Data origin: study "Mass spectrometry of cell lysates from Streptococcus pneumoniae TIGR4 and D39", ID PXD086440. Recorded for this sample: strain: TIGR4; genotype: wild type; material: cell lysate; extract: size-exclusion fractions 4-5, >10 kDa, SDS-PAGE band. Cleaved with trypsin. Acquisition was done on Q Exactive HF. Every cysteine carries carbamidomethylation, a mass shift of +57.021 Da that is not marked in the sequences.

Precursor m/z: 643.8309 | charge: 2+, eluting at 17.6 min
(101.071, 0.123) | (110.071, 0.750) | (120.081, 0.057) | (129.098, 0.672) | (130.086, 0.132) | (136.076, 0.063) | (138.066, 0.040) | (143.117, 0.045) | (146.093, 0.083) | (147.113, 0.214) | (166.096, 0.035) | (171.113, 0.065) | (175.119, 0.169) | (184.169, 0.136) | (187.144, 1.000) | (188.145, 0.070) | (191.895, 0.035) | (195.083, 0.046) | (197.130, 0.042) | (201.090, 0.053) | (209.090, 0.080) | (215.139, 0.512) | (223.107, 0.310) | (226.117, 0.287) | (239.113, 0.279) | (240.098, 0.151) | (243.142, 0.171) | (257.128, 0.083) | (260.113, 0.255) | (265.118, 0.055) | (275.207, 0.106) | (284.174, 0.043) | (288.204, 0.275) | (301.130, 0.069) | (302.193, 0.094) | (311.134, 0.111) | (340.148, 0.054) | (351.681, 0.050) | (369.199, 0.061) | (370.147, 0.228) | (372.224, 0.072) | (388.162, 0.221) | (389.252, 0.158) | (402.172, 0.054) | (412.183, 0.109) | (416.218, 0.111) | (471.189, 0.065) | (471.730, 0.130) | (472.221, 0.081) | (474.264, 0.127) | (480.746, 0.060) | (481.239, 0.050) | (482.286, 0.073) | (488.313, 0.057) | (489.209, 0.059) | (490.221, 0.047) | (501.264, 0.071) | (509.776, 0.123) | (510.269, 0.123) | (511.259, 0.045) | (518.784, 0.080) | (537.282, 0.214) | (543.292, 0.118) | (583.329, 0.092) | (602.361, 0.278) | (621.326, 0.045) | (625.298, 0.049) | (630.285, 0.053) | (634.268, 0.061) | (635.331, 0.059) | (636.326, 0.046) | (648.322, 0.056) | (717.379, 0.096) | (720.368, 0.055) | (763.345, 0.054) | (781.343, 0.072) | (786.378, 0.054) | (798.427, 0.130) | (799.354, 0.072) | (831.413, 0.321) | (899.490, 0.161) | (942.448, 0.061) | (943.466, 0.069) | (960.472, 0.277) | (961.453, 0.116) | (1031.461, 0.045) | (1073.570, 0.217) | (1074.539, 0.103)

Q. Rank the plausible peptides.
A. SYHTYFVNKK
Reliability: 99%

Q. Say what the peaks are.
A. 110.071 is Imm-H; 223.107 is a2; 370.147 is b3-H2O; 388.162 is b3; 147.113 is y1; 899.490 is y7; 389.252 is y3; 130.086 is y1-NH3; 509.776 is y8-H2O²⁺; 510.269 is y8-NH3²⁺; 275.207 is y2; 518.784 is y8²⁺; 372.224 is y3-NH3; 799.354 is b6; 781.343 is b6-H2O; 136.076 is Imm-Y; 634.268 is b5-H2O; 489.209 is b4; 120.081 is Imm-F; 488.313 is y4; 511.259 is int. TYFV